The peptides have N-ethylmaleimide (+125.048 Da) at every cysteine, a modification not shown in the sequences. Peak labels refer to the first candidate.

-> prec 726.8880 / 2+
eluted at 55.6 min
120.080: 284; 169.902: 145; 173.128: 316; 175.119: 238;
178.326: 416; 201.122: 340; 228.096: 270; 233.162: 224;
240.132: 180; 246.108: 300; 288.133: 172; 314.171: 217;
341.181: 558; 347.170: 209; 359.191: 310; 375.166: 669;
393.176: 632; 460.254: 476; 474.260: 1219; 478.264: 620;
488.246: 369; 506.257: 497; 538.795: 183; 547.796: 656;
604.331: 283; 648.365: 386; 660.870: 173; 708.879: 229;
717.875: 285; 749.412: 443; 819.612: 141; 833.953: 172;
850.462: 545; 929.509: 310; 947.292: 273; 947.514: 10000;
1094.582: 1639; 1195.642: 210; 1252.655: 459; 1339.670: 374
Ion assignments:
* 175.12 = y1
* 648.37 = y6
* 749.41 = y7
* 850.46 = y8
* 947.51 = y9
* 474.26 = y9 2+
* 1094.58 = y10
* 547.80 = y10 2+
* 1195.64 = y11
* 1252.66 = y12
* 1339.67 = y13
* 201.12 = b2
* 359.19 = b4
* 506.26 = b5
* 929.51 = y9-H2O
* 538.80 = y10-H2O 2+
* 240.13 = b3-H2O
* 341.18 = b4-H2O
* 488.25 = b5-H2O
* 173.13 = a2
* 478.26 = a5
* 717.88 = p-H2O 2+
* 228.10 = internal SGT-H2O
* 246.11 = internal SGT
* 393.18 = internal SGTF
* 120.08 = Imm-F
Proposed peptide: ISGTFPTTSSVSLR - 99%
Modified residues: none
Elemental formula: C63H105N17O22
Monoisotopic mass: 1451.7620 Da
Cleavages seen: 9 of 13
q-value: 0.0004
Precursor neutral mass: 1451.761 Da
Order taken from the database: S9-L13

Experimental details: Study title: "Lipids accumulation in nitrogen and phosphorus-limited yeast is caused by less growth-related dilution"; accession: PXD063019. Organisms in this study: Yarrowia lipolytica and Rhodotorula toruloides. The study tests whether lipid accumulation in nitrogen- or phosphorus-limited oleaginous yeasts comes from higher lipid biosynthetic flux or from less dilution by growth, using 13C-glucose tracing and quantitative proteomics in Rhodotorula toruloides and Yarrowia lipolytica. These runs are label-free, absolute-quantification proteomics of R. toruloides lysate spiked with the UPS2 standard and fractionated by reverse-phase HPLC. Proteolysis was carried out with trypsin. Fragmentation was done with HCD.